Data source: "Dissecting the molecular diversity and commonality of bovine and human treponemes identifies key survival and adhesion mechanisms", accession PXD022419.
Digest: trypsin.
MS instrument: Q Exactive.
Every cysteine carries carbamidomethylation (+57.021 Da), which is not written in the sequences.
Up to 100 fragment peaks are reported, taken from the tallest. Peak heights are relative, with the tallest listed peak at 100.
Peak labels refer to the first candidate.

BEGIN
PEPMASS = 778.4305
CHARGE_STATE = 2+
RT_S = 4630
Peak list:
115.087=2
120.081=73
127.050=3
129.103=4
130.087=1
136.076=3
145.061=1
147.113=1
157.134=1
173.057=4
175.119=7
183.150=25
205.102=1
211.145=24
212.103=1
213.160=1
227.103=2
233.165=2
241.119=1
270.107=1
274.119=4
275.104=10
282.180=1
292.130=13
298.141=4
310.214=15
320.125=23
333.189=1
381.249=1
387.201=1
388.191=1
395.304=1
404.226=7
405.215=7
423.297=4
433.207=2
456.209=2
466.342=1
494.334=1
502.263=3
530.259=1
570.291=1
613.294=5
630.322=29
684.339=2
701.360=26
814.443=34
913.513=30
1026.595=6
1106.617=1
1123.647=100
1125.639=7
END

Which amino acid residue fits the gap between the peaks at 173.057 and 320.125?
Observed 147.068, residue mass 147.068, matched to phenylalanine (F).

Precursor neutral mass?
Mass (neutral) 1554.846 Da, computed as (m/z − 1.00728) × 2.

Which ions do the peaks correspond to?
[(175.119, "y1 +R"), (333.189, "y3 +SA"), (404.226, "y4 +A"), (630.322, "y6 +PE"), (701.360, "y7 +A"), (814.443, "y8 +L"), (913.513, "y9 +V"), (1026.595, "y10 +I"), (1123.647, "y11 +P"), (173.057, "b2 +N[Deamidated]G"), (320.125, "b3 +F"), (433.207, "b4 +L"), (530.259, "b5 +P"), (387.201, "y4-17"), (613.294, "y6-17"), (684.339, "y7-17"), (1106.617, "y11-17"), (145.061, "a2"), (292.130, "a3"), (405.215, "a4"), (502.263, "a5"), (183.150, "internal LP-28"), (211.145, "internal LP"), (213.160, "internal IV"), (227.103, "internal PE"), (282.180, "internal LAP"), (298.141, "internal APE"), (310.214, "internal PIV"), (381.249, "internal VLAP"), (423.297, "internal LPIV"), (456.209, "internal PEASA"), (494.334, "internal PIVLA"), (120.081, "imm(F)")]

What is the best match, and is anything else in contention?
N[Deamidated]GFLPIVLAPEASAR [confident]

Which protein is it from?
Flagellar biosynthesis protein FlhA (flhA, A0AA87TEL3, Treponema medium), residues 646 to 660.

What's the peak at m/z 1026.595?
m/z 1026.595 is due to y10, that is, the last 10 residues (IVLAPEASAR), charge 1+.